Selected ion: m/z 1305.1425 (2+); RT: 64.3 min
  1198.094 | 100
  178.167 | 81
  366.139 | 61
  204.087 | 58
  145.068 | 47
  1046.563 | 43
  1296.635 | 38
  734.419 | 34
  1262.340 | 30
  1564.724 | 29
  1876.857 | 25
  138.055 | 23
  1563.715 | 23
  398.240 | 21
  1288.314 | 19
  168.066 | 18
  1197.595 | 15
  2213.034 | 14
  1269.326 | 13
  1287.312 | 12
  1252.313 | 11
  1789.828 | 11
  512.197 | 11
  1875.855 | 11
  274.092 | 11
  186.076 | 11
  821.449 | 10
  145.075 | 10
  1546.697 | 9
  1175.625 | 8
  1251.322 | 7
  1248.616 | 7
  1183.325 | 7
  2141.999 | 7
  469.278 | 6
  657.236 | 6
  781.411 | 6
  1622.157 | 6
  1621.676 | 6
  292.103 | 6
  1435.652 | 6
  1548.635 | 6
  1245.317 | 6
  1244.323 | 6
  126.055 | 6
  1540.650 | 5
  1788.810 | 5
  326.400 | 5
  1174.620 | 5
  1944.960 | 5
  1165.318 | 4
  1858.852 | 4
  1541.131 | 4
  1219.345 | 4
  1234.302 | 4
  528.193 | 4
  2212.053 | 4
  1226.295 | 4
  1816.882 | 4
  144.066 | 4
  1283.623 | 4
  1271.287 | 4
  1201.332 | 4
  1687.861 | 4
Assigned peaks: 398.24 is y4; 469.28 is y5 +A; 734.42 is y8 +PPA; 821.45 is y9 +S; 1046.56 is y12 +PGA; 1174.62 is y13 +Q; 1197.60 is y23^2; 1435.65 is b13; 1563.72 is b14 +Q; 1788.81 is b17 +PGA; 1875.86 is b18 +S; 2212.05 is b22; 1546.70 is b14-NH3; 1858.85 is b18-NH3; 1296.64 is prec-NH3^2; 1564.72 is b14 M+1
Match: GGTPPQQQQQQQ[Deamidated]QQPGASPPAAPGPK, speculative, 20%; else GGTPPQQQQQQ[Deamidated]QQQPGASPPAAPGPK, speculative, 20%; else GGTPPQQQQQ[Deamidated]QQQQPGASPPAAPGPK, speculative, 15%; else GGTPPQQQQQQQQ[Deamidated]QPGASPPAAPGPK, speculative, 15%
The fragments leave the site open.

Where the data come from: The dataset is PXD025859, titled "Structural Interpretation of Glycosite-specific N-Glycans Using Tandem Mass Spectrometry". Sample conditions: organism: Mus musculus; material: brain; treatment: untreated; extract: C18 desalting, MAX then HILIC glycopeptide enrichment. Cleaved with trypsin. Fragmentation: HCD; instrument: Orbitrap Fusion Lumos.